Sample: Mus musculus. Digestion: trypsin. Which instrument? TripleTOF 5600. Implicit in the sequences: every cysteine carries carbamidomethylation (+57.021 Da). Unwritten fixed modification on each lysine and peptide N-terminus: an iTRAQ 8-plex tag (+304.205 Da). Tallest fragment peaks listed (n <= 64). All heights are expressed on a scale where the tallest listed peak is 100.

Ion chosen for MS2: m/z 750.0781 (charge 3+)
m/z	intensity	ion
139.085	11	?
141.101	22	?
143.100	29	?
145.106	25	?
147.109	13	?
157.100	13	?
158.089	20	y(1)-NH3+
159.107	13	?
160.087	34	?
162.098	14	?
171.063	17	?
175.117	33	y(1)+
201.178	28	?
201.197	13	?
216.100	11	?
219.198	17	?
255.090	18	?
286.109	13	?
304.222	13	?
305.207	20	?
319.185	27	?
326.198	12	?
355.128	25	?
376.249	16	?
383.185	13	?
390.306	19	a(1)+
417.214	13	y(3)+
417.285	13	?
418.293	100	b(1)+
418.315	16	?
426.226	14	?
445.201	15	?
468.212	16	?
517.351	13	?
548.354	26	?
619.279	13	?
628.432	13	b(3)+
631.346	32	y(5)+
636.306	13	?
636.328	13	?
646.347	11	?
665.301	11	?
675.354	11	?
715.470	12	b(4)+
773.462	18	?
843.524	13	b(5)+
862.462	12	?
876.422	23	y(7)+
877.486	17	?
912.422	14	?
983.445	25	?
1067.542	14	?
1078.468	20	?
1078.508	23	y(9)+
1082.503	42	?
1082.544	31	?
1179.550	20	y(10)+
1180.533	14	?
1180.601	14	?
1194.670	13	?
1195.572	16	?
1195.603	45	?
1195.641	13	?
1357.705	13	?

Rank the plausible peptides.
IPLSQLLTSDNMTINQR, confident

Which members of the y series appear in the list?
y1, y3, y5, y7, y9 and y10.

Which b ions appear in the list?
b1, b3, b4 and b5.